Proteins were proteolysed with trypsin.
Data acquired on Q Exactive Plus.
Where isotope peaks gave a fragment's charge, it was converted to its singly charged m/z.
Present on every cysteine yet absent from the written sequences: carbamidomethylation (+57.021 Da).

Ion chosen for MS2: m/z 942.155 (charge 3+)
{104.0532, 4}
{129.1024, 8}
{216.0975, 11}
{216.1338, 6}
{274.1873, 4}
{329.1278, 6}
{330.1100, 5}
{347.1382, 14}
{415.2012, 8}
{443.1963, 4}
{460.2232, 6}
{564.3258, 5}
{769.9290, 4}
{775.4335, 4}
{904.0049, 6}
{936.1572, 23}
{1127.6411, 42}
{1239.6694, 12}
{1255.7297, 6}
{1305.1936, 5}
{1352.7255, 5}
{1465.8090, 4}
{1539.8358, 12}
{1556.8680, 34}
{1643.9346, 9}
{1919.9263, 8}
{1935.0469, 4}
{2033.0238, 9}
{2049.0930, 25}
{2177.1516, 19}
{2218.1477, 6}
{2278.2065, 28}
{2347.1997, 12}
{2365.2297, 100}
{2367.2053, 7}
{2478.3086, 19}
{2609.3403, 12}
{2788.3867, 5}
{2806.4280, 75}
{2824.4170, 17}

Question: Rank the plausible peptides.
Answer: QSMISTQNQYSTLSKPAALTGTLEVR (firm)

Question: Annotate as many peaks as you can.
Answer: 274.19 -> y(2) +VR, 775.43 -> y(7), 1127.64 -> y(11), 564.33 -> y(11)^2, 1255.73 -> y(12) +K, 1643.93 -> y(16), 904.00 -> y(17)^2 +Y, 1935.05 -> y(18) +Q, 2049.09 -> y(19) +N, 2177.15 -> y(20) +Q, 2278.21 -> y(21) +T, 2365.23 -> y(22) +S, 2478.31 -> y(23) +I, 1239.67 -> y(23)^2, 2609.34 -> y(24) +M, 1305.19 -> y(24)^2, 216.10 -> b(2) +QS, 347.14 -> b(3) +M, 460.22 -> b(4) +I, 2347.20 -> y(22)-H2O, 329.13 -> b(3)-H2O, 330.11 -> b(3)-NH3, 443.20 -> b(4)-NH3, 1919.93 -> b(18)-NH3, 2033.02 -> b(19)-NH3, 936.16 -> parent-H2O^3, 216.13 -> int(SK), 104.05 -> imm M

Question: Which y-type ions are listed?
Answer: y2, y7, y11, y12, y16, y17, y18, y19, y20, y21, y22, y23 and y24.